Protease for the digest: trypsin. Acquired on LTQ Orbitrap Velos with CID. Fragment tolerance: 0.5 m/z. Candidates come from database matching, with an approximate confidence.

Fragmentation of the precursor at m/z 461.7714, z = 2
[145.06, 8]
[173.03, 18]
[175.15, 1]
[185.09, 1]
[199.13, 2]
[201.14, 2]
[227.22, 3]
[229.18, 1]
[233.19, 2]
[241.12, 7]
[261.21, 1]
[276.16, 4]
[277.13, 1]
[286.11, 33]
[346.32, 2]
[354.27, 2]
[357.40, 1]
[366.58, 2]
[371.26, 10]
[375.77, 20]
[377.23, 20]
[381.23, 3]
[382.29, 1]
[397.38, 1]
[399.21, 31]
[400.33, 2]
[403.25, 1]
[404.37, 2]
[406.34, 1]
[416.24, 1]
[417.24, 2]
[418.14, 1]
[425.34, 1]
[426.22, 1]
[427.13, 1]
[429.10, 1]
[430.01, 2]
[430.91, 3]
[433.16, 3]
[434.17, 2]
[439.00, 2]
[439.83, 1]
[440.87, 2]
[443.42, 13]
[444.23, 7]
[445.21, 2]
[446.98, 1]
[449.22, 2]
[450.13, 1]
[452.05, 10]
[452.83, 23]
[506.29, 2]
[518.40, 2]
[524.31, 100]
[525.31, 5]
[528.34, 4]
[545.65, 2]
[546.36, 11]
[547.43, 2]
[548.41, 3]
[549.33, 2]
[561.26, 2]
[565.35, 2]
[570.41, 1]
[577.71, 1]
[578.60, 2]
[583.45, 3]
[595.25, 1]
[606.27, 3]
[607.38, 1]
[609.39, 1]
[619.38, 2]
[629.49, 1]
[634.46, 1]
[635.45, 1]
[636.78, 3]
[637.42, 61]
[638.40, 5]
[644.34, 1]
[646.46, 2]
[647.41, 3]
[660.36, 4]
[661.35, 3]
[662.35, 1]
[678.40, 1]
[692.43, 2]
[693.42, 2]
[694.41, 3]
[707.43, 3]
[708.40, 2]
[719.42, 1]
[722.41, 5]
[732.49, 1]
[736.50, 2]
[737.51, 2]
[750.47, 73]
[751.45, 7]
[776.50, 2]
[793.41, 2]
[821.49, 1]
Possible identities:
- TALLFTTR (prob. 99%)
Formula: C42H71N11O12
Calculated monoisotopic mass: 921.5284 Da
Mass error: -0.1 ppm
Matched intensity: 72%
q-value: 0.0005
Observed mass: 921.528 Da
Residues the ladder does not order: T1-A2, T7-R8
What each peak is: 276.16 [y2], 377.23 [y3], 524.31 [y4], 637.42 [y5], 750.47 [y6], 375.77 [y6++], 173.03 [b2], 286.11 [b3], 399.21 [b4], 546.36 [b5], 647.41 [b6], 381.23 [b4-H2O], 528.34 [b5-H2O], 145.06 [a2], 371.26 [a4], 452.83 [parent-H2O++], 382.29 [b4-H2O iso1], 400.33 [b4 iso1], 525.31 [y4 iso1], 547.43 [b5 iso1], 638.40 [y5 iso1], 751.45 [y6 iso1]